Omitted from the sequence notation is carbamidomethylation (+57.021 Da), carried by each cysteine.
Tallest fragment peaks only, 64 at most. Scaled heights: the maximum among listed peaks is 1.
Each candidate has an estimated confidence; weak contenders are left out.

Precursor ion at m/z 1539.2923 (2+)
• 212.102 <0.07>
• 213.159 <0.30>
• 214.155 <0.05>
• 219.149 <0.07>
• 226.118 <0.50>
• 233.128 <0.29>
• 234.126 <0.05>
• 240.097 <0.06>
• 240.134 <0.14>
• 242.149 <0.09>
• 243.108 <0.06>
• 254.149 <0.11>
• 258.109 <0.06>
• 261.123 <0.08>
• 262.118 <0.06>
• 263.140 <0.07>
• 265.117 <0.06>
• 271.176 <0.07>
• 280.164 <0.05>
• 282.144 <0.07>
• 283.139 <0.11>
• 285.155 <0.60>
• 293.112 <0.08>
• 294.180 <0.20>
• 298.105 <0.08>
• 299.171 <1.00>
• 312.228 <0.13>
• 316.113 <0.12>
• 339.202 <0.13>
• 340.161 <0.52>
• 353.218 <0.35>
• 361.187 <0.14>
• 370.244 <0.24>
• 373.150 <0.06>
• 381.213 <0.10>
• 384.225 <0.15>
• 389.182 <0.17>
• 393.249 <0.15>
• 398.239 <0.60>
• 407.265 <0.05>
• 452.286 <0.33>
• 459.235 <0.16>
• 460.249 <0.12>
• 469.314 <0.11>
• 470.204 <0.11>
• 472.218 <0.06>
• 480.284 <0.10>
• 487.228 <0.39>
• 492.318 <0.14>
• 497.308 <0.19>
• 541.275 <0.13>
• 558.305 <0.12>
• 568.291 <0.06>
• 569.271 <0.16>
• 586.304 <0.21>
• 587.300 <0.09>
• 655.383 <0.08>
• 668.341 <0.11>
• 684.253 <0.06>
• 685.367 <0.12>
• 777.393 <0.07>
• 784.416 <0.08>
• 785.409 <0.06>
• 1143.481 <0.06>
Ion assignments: 294.180 = y2 +FK; 393.249 = y3 +V; 492.318 = y4 +V; 655.383 = y5 +Y; 784.416 = y6 +E; 299.171 = b3 +GQL; 398.239 = b4 +V; 497.308 = b5 +V; 282.144 = b3-NH3; 381.213 = b4-NH3; 480.284 = b5-NH3; 271.176 = a3; 370.244 = a4; 469.314 = a5; 240.097 = internal-AGE-H2O; 258.109 = internal-AGE; 298.105 = internal-GEE-H2O; 312.228 = internal-LVV; 316.113 = internal-GEE; 340.161 = internal-PQN; 361.187 = internal-NFV; 487.228 = internal-PQNF; 685.367 = internal-PQNFVV
Best hit: GQLVVVPQNFVVAEQAGEEEGLEYVVFK
Confidence: 0.90
Mods: none | Calculated monoisotopic mass: 3076.5757 Da | Precursor error: -1.8 ppm | Share of listed intensity explained: 46% | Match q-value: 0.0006

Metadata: Enzyme: trypsin. Fragment ions were generated by HCD.